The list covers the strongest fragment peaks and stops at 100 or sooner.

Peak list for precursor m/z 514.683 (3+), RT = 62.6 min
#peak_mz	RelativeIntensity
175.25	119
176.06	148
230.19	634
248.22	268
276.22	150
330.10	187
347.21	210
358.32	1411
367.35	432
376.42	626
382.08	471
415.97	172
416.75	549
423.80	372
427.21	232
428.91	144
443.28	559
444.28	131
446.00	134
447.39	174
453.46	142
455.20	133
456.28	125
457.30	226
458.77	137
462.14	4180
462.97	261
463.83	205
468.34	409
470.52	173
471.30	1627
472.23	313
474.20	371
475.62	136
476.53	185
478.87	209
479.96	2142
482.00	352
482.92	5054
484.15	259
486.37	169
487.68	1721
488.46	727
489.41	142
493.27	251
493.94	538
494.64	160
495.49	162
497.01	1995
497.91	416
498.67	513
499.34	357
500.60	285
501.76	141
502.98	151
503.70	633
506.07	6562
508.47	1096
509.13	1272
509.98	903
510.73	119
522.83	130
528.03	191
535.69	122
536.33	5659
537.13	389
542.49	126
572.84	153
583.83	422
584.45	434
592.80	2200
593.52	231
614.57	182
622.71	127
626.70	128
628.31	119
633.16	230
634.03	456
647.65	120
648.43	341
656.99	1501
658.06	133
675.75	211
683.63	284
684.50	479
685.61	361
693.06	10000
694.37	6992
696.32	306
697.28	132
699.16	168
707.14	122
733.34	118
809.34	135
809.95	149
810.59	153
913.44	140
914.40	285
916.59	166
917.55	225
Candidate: (+229.16)-QIPQLK(+229.16)K(+229.16) (confident, 99%)
PTMs: a TMT 6/10/11-plex tag on the N-terminus, a TMT 6/10/11-plex tag on K6 and a TMT 6/10/11-plex tag on K7
Molecular formula: C63[13C]12H131N14[15N]3O16
Calculated mass: 1541.0273 Da
Cleavages seen: 4 of 6
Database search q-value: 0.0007
Source protein: Serine/threonine-protein kinase mTOR (Mtor, Q9JLN9)
Location: 527-533
Observed mass: 1541.027 Da
Residues the ladder does not order: Q4-K6
Explained peaks: 376.42 y1 | 487.68 y4 2+ | 536.33 y5 2+ | 592.80 y6 2+ | 471.30 b2 | 509.13 precursor-H2O 3+ | 472.23 b2 iso1

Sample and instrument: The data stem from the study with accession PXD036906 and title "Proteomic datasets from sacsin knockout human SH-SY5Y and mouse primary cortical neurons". The biological source of the sample is Mus musculus. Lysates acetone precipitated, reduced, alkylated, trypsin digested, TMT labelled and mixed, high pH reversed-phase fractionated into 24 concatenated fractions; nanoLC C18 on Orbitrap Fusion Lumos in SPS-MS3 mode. The enzyme used for digestion was trypsin. Note that fragmentation was by CID. Fragments were measured at unit resolution, so match them within 0.5 m/z.